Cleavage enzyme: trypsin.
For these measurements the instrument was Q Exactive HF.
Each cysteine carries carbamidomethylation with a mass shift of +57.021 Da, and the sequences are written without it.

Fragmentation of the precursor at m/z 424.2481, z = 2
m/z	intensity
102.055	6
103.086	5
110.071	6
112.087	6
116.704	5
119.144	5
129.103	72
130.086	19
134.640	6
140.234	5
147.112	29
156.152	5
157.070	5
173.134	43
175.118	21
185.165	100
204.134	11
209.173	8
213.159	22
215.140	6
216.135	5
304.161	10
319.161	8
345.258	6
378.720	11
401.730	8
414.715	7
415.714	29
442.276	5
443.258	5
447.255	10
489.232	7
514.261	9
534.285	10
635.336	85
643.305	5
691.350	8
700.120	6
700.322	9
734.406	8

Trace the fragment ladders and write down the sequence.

The neutral mass is 846.482 Da for the 2+ precursor at m/z 424.2481.

The y series is read from the C-terminus and starts from water plus a proton (19.018):
y1 147.112: +128.094 = K
y3 319.161: +172.049 = perhaps D + G (order unknown)
y4 447.255: +128.094 = K
y5 534.285: +87.030 = S
y6 635.336: +101.051 = T
y7 734.406: +99.070 = V
Spacing between the final y ion and MH+: 113.08 = L/I

Sequence with mass gaps: LVTSK(172.049 Da)K. I and L are not distinguished.

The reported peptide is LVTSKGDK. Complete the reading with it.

172.049 Da is GD, whose residues add up to 172.048.
The whole peptide comes to 846.481 Da, against 846.482 measured.

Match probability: 99%
Assignments: y1-H2O (129.103) | y1-NH3 (130.086) | y1 (147.112) | a2 (185.165) | b2 (213.159) | SK internal (216.135) | y3 (319.161) | y4 (447.255) | y5 (534.285) | y6 (635.336) | y7 (734.406)